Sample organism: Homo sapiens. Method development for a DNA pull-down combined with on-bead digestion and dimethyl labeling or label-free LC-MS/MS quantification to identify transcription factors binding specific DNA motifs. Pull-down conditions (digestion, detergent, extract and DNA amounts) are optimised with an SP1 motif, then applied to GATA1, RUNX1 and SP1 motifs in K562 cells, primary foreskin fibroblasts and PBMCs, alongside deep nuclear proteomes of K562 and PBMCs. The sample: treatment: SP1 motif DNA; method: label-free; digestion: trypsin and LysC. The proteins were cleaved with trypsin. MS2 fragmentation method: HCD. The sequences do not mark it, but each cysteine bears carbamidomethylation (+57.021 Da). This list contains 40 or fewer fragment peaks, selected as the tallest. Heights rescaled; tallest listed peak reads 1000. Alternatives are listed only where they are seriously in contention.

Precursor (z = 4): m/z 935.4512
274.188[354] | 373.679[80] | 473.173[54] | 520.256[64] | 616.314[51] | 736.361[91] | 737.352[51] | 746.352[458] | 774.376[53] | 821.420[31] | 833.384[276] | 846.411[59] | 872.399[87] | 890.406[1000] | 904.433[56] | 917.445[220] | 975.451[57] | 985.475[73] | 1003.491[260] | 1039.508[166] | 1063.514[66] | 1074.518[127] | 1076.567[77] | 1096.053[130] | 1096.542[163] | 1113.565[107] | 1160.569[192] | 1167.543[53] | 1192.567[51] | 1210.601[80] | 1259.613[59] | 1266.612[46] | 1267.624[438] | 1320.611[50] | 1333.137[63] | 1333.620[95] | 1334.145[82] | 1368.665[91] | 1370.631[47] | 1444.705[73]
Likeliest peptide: KEMQVTEAPVTQEAVNGHGALEVDMALGSPEMDVR - 99%
PTMs: none
Formula: C156H256N44O56S3
Mass error: +1.5 ppm
Explained intensity: 84%
Bonds covered: 17 of 34
Source protein: DNA-directed RNA polymerase I subunit RPA34 (POLR1G, O15446)
Species: Homo sapiens
Labelled peaks:
y2 274.188
y6^2 373.679
int(PEMD) 473.173
y4 520.256
b5 616.314
b13^2 736.361
y6 746.352
b15^2 821.420
y7 833.384
b7 846.411
y8-18 872.399
y8 890.406
b8 917.445
y9-18 985.475
y9 1003.491
b20^2 1039.508
y10 1074.518
b21^2 1096.053
b10-17 1096.542
b10 1113.565
b22^2 1160.569
b24^2 1267.624
b25^2 1333.137
b26^2 1368.665
b28-18^2 1444.705